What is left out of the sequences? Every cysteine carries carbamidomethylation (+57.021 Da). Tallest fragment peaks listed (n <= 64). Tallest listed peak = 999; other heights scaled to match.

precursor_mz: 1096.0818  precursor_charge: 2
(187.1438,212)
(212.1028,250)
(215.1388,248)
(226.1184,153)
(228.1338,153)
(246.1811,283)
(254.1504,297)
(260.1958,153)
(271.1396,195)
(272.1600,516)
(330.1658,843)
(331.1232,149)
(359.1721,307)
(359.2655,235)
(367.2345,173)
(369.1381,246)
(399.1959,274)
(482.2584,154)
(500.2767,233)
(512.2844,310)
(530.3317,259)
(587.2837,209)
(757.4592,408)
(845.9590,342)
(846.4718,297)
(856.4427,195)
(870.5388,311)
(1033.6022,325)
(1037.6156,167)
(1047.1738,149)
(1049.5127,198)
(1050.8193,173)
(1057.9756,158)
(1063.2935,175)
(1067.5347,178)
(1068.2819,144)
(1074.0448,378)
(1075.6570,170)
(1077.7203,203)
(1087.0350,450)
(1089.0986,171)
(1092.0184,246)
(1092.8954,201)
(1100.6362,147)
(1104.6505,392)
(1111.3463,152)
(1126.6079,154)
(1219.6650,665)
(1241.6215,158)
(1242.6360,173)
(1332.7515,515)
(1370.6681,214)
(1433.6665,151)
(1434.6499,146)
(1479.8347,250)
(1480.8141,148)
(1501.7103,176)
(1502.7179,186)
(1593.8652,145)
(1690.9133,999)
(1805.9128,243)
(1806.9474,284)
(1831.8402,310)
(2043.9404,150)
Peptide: AVTLDPNFLDAYINLGNVLK as its M+1 isotope
Assignment confidence: probable, 90%
Mods: none
Molecular formula: C101H160N24O30
Monoisotopic mass: 2189.1732 Da
Explained intensity: 49%
Neutral mass: 2190.149 Da (M+1 peak)
Order not fixed by the main ion series: A1-T3, L4-D5, N14-L15, G16-N17, L19-K20
Fragment matches: b3-H2O (254.15), y2 (260.20), internal GNV (271.14), b3 (272.16), internal TLD (330.17), internal PNF (359.17), y3 (359.27), b4-H2O (367.23), internal NLGN (399.20), b5-H2O (482.26), b5 (500.28), y5 (530.33), internal PNFLD (587.28), y7 (757.46), y15 2+ (845.96), y8 (870.54), y9 (1033.60), y10 (1104.65), y11 (1219.67), y12 (1332.75), y13 (1479.83), y14 (1593.87), y15 (1690.91)

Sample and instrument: Organism: Homo sapiens. Sample details: material: cell lysate tryptic digest; method: 1D RP UHPLC-MS/MS, 360 min gradient. Digest: trypsin. Spectra were acquired by HCD fragmentation.